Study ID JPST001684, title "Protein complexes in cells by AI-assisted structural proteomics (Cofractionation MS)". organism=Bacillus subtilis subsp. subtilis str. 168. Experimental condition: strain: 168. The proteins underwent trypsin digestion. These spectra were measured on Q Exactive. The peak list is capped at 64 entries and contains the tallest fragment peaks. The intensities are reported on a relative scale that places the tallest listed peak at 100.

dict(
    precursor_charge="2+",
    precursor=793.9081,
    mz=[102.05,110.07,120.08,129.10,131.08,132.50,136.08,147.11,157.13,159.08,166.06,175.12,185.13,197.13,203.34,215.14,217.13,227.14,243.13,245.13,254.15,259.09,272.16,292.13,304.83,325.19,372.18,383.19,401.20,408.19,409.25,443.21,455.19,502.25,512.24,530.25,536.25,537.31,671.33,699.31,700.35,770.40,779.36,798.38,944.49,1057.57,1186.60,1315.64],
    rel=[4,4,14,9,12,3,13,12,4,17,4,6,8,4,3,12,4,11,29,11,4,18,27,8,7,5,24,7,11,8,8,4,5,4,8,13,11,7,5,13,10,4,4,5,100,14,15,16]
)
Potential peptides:
1. SAIEELPFYQYVK (99%)
Annotation: [(147.11, "y1"), (409.25, "y3"), (537.31, "y4"), (944.49, "y7"), (1057.57, "y8"), (1186.60, "y9"), (1315.64, "y10"), (159.08, "b2"), (272.16, "b3"), (401.20, "b4"), (530.25, "b5"), (129.10, "y1-H2O"), (254.15, "b3-H2O"), (383.19, "b4-H2O"), (512.24, "b5-H2O"), (131.08, "a2"), (502.25, "a5"), (157.13, "internal AI-CO"), (185.13, "internal AI"), (215.14, "internal IE-CO"), (217.13, "internal PF-CO"), (243.13, "internal IE"), (245.13, "internal PF"), (259.09, "internal EE"), (292.13, "internal YQ"), (372.18, "internal IEE"), (443.21, "internal AIEE"), (455.19, "internal YQY"), (699.31, "internal PFYQY"), (798.38, "internal PFYQYV"), (102.05, "imm E"), (120.08, "imm F"), (136.08, "imm Y")]